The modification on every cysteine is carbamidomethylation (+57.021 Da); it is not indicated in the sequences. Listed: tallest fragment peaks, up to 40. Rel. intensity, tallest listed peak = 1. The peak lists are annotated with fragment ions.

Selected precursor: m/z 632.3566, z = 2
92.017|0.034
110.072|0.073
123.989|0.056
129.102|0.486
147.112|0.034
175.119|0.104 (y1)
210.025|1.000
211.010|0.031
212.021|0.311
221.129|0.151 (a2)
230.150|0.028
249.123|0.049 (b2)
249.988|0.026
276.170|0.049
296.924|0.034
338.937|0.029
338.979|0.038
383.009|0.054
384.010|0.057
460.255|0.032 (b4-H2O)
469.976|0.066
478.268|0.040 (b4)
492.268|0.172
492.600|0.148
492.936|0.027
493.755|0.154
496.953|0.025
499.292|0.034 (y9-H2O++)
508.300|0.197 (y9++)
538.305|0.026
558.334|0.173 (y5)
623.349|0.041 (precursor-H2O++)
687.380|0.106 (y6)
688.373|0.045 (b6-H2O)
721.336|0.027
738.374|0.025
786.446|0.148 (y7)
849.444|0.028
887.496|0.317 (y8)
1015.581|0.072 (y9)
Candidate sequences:
- TFKTVEPTGKR (confidence 99%)
Modifications: none; Elemental formula: C56H94N16O17; Error: +0.3 ppm; Share of listed intensity explained: 33%

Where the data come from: Organisms in this study: Homo sapiens and Mus musculus. For digestion, trypsin was used. The spectra were recorded on Q Exactive.